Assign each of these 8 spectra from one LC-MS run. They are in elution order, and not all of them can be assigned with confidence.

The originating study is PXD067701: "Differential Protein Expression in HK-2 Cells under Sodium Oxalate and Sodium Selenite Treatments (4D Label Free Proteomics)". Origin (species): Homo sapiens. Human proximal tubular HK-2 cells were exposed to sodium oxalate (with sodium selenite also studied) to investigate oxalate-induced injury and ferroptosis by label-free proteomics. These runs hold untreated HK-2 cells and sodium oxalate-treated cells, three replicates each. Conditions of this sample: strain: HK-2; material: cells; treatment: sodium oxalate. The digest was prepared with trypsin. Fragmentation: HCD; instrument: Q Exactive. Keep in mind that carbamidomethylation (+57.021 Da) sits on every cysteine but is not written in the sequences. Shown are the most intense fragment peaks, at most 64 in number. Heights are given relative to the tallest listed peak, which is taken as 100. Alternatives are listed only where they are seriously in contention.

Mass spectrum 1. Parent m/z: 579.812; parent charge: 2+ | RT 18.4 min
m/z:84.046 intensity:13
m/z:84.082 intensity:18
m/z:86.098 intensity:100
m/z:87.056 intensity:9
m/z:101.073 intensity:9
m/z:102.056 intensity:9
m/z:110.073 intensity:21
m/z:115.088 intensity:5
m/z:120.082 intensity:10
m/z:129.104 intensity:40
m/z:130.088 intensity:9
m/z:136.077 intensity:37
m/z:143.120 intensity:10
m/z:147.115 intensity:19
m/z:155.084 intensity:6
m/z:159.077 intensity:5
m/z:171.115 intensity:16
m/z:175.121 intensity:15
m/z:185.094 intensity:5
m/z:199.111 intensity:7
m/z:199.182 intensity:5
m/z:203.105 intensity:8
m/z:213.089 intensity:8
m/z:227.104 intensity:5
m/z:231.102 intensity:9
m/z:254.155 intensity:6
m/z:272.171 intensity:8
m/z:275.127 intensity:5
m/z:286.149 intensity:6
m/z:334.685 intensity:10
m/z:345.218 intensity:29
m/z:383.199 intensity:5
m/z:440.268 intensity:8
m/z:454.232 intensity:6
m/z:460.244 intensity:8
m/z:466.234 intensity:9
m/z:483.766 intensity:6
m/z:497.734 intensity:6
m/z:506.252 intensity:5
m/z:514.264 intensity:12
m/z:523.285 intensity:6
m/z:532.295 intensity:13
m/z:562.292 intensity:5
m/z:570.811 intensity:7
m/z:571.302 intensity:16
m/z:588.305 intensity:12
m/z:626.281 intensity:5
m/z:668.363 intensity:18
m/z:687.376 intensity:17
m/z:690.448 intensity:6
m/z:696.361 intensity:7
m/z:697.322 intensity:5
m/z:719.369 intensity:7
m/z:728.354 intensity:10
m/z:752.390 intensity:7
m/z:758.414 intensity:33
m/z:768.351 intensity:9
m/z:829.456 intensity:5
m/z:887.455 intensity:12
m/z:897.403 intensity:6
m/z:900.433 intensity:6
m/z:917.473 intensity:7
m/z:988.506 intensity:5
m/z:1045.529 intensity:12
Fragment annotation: imm L/I at 86.098, y1-H2O at 129.104, y7 at 758.414, y3 at 345.218, y1 at 147.115, imm K-NH3 at 84.082, y6 at 687.376, precursor-NH3 2+ at 571.302, b2 at 171.115, imm E-H2O at 84.046, y10 at 1045.529, y5 at 588.305, y8 at 887.455, y10-H2O 2+ at 514.264, a2 at 143.120, imm E at 102.056, imm Q at 101.073, y1-NH3 at 130.088, TE internal at 231.102, y4 at 460.244, DP internal at 213.089, TE-CO internal at 203.105, PT internal at 199.111, precursor-H2O 2+ at 570.811, b5-H2O at 454.232, b3-H2O at 254.155, GT internal at 159.077, b4-H2O at 383.199, y9 at 988.506, DP-CO internal at 185.094
Candidates, best first:
* LGTEAVQDPTK: almost certain
Matched intensity: 61%
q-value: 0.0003

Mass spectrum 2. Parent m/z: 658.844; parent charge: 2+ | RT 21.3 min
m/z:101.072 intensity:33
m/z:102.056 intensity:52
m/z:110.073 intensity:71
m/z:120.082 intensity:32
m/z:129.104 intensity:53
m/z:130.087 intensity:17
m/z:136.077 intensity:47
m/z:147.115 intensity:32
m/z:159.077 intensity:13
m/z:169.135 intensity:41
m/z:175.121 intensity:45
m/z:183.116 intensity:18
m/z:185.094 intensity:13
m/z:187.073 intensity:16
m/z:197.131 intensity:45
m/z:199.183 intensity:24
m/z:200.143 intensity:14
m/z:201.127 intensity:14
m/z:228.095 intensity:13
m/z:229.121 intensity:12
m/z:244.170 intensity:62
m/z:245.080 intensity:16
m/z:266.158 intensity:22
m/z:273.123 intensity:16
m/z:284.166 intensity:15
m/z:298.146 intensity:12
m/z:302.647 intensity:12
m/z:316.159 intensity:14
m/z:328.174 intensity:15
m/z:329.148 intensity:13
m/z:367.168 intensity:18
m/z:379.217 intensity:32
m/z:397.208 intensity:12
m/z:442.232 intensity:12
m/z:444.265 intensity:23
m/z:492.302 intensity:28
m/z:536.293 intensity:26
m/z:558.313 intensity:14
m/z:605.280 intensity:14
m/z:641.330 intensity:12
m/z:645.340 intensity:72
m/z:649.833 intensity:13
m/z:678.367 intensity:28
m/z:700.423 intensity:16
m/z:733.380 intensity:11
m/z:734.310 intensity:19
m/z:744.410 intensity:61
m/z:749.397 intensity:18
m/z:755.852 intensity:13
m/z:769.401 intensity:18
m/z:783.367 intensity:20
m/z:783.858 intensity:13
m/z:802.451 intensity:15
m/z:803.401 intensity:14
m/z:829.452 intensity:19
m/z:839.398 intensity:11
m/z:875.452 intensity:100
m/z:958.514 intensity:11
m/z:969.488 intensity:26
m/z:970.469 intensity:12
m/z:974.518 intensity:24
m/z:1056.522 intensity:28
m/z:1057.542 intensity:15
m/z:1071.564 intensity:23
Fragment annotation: y8 at 875.452, y6 at 645.340, y7 at 744.410, y1 at 175.121, y10 2+ at 536.293, y9 at 974.518, y10 at 1071.564, y4 at 444.265, PVM internal at 328.174, SPV internal at 284.166, y5 at 558.313, precursor-H2O 2+ at 649.833, b2 at 159.077, b3-H2O at 228.095, b5 at 442.232, b10 at 970.469
Candidates, best first:
* ASSPVMVSNPATR: almost certain
Matched intensity: 30%
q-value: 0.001

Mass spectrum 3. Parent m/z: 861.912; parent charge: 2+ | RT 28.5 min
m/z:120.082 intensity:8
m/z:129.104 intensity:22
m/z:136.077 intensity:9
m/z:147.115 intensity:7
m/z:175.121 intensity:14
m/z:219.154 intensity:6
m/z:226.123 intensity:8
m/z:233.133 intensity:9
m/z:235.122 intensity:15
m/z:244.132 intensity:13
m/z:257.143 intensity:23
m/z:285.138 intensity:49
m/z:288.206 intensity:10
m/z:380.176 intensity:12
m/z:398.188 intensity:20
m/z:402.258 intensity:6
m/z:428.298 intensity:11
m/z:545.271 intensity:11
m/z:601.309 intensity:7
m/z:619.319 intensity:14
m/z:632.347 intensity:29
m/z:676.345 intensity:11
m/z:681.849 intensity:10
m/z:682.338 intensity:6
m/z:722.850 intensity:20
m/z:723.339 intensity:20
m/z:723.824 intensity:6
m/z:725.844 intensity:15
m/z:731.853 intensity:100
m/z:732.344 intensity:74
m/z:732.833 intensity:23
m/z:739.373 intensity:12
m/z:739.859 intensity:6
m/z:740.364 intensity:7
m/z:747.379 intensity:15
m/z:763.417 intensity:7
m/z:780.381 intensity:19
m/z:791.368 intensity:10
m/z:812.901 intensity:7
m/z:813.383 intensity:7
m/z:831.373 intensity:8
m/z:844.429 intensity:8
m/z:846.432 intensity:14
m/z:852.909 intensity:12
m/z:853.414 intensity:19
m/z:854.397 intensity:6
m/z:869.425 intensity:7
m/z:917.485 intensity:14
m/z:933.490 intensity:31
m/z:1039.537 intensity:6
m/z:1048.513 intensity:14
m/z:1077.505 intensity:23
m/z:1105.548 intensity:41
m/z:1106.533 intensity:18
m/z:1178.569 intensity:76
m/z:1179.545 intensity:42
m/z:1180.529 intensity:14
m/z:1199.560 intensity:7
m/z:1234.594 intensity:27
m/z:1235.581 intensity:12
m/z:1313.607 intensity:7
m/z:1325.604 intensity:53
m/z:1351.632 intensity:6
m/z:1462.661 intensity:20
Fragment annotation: y12 2+ at 731.853, y10 at 1178.569, y11 at 1325.604, y5 at 632.347, y9 at 1077.505, y12 at 1462.661, y12-H2O 2+ at 722.850, b3 at 398.188, y12-NH3 2+ at 723.339, precursor-H2O 2+ isotope at 853.414, y13 2+ at 780.381, y6 at 747.379, y1 at 175.121, y8 at 917.485, y7 at 846.432, precursor-H2O 2+ at 852.909, b3-H2O at 380.176, y2 at 288.206, a2 at 233.133, imm Y at 136.077, imm F at 120.082, y3 at 402.258
Candidates, best first:
* YPHFTCAVDTENIR: almost certain
Matched intensity: 45%
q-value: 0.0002

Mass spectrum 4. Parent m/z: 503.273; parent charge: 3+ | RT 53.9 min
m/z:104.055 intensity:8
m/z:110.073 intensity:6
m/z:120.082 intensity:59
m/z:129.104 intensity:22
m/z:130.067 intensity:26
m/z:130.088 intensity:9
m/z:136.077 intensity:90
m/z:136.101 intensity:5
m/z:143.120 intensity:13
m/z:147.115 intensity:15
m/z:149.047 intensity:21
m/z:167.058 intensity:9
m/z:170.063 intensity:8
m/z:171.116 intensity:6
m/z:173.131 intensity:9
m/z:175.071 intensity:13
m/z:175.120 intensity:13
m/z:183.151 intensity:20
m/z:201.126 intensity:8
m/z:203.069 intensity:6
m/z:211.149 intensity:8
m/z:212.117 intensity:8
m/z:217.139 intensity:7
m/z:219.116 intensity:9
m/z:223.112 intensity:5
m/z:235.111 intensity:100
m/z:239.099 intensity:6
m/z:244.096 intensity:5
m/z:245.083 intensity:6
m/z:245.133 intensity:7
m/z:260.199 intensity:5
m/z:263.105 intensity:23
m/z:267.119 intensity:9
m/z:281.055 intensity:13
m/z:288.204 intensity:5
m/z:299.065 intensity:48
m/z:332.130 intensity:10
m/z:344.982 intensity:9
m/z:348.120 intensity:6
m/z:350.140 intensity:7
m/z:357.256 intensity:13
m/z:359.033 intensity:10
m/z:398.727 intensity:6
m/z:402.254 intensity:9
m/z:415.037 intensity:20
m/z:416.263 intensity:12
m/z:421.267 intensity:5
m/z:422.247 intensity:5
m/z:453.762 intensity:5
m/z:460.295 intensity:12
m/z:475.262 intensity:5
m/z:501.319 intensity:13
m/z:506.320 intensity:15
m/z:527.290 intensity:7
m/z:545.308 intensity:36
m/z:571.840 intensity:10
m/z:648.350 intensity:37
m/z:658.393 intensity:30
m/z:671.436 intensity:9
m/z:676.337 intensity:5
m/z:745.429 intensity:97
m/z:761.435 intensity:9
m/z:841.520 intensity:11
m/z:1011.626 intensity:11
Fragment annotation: imm Y at 136.077, y1-H2O at 129.104, y1 at 147.115, y9 2+ at 506.320, a2 at 175.071, y3 at 357.256, y7 at 841.520, y9 at 1011.626, y10 2+ at 571.840, y1-NH3 at 130.088, imm M at 104.055, b2 at 203.069, b3-H2O at 348.120, y2 at 260.199, y7 2+ at 421.267
Candidates, best first:
* DSYMGLDQIKPLK: highly likely
Matched intensity: 23%
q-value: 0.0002

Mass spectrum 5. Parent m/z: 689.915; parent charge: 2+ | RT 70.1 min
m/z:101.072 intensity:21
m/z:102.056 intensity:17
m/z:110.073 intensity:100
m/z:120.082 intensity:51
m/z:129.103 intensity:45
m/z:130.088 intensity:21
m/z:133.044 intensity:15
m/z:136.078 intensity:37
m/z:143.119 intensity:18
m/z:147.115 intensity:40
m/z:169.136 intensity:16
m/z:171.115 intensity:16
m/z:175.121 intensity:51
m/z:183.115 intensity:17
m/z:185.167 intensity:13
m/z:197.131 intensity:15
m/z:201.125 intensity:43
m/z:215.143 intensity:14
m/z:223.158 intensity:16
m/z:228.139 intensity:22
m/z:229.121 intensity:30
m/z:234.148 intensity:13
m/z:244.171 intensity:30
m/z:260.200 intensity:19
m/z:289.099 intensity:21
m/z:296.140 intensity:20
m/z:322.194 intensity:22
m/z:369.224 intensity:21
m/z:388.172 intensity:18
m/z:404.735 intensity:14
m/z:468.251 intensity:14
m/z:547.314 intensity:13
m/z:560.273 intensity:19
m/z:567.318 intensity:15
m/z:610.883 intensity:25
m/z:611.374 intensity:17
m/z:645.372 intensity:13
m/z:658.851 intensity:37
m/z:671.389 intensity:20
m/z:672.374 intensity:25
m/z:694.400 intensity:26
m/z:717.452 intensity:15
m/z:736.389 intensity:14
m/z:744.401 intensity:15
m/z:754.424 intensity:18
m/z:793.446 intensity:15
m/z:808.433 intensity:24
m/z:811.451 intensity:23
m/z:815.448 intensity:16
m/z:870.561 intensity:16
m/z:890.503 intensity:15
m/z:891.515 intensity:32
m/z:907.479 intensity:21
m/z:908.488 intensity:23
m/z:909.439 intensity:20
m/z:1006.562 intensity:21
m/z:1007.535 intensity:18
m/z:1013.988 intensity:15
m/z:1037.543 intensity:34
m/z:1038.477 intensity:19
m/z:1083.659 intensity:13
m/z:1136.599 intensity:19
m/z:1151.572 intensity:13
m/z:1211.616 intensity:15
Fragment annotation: imm H at 110.073, y1-H2O at 129.103, y1 at 147.115, y11 2+ at 610.883, b9 isotope at 908.488, b9 at 907.479, y1-NH3 at 130.088, b3 at 296.140, y2 at 260.200
Candidates, best first:
* TGHNVADLVVILK: more likely than not

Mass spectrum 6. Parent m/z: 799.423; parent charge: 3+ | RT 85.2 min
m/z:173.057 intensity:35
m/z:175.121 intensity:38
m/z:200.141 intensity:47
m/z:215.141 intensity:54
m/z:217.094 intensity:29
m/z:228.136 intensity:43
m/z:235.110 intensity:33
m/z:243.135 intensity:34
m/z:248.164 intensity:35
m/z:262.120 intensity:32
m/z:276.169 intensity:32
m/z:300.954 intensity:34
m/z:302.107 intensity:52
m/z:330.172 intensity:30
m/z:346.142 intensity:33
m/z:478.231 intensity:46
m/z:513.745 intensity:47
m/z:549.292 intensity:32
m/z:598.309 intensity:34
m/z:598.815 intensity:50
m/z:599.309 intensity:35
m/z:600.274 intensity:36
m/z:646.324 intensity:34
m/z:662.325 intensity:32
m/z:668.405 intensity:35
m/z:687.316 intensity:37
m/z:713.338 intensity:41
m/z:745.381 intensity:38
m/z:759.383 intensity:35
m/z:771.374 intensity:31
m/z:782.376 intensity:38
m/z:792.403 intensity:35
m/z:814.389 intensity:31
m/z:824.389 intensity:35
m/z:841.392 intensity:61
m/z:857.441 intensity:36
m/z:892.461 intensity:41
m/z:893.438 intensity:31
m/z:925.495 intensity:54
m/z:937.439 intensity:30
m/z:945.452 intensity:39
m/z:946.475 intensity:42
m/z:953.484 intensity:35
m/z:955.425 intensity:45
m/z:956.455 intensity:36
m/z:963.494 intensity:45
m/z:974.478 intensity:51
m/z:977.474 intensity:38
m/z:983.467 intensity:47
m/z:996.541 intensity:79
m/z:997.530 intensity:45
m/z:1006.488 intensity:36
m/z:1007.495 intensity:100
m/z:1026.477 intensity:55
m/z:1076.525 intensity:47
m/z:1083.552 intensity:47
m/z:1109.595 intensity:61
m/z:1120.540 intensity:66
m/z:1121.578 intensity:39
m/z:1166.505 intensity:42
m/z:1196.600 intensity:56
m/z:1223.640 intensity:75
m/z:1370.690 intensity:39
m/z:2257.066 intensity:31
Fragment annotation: y9 at 996.541, b7 at 841.392, b9 at 1026.477, y8 at 925.495, b9 2+ at 513.745, b8 2+ at 478.231, b8 at 955.425, b6 at 713.338, y2 at 248.164, y6 at 668.405, b8-H2O at 937.439
Candidates, best first:
* NAHYNLQNAFNLAEQHLGLTK: more likely than not

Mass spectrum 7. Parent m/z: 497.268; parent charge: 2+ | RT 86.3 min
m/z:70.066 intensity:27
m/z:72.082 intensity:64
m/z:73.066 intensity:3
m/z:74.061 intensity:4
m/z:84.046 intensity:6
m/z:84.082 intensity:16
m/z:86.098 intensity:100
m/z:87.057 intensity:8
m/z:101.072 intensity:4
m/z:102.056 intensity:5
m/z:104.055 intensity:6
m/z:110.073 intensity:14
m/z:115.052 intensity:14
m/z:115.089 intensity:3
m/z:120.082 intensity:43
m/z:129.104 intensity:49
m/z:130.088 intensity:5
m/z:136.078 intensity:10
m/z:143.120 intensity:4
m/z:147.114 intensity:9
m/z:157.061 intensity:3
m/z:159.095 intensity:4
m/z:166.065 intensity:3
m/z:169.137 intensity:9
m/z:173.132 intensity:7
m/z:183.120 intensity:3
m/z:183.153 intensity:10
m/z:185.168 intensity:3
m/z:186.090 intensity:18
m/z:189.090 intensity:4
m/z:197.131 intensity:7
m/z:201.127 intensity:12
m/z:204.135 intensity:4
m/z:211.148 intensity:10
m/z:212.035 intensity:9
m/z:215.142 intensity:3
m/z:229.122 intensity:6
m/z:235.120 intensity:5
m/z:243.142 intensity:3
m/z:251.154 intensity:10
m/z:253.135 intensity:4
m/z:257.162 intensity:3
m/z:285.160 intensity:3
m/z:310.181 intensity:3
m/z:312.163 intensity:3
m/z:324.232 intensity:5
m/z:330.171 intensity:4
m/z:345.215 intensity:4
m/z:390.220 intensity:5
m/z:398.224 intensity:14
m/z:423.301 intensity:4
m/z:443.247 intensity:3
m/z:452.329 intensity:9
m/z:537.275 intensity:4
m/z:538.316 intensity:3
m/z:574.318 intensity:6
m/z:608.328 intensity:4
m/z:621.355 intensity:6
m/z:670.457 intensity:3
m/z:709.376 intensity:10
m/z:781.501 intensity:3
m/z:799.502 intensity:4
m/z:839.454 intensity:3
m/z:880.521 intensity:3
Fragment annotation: imm V at 72.082, y1-H2O at 129.104, imm F at 120.082, b2 at 186.090, imm K-NH3 at 84.082, b1 at 115.052, y6 at 709.376, y1 at 147.114, a1 at 87.057, y1-NH3 at 130.088, y3 at 390.220, y2 at 204.135, y5 at 608.328, imm T at 74.061, imm W at 159.095, a3 at 257.162, b3 at 285.160
Candidates, best first:
* (carb)-AAVTAFWGK: more likely than not

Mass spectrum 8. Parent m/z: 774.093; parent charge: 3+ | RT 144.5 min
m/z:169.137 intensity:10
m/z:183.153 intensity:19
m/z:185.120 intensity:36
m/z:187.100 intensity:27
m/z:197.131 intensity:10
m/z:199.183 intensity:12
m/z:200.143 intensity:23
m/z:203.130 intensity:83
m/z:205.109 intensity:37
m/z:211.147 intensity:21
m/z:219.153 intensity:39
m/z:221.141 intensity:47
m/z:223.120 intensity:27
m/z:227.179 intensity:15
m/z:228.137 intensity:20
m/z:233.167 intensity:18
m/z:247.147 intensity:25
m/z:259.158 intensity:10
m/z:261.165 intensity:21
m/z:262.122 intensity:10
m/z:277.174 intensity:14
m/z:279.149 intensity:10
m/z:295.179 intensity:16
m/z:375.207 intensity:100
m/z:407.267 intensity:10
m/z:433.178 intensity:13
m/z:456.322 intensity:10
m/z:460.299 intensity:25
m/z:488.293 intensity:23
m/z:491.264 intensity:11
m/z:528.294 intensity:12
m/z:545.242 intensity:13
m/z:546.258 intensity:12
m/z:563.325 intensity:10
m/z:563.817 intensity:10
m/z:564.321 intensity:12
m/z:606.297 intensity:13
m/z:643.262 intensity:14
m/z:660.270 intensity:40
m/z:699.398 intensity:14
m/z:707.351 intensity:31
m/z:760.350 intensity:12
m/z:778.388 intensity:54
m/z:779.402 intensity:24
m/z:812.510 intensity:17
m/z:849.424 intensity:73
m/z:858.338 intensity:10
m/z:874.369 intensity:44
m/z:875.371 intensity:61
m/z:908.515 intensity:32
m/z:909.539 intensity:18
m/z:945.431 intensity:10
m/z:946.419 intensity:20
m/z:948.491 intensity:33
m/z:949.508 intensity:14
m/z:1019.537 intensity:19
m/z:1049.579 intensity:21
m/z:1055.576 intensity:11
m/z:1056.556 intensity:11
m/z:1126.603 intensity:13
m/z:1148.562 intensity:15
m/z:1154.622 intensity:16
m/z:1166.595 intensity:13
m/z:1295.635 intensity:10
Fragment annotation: y8 at 849.424, y7 at 778.388, a2 at 219.153, y9 at 948.491, b9-H2O at 908.515, y6 at 707.351, b2 at 247.147, y2-H2O at 200.143, y10 at 1019.537, y11-H2O at 1148.562, y11 at 1166.595, y5 at 606.297, y4 at 491.264, VPLP internal at 407.267, y12 at 1295.635
Candidates, best first:
* FVPLPVSVSVEFAVAATDCIAK: highly likely
Matched intensity: 27%
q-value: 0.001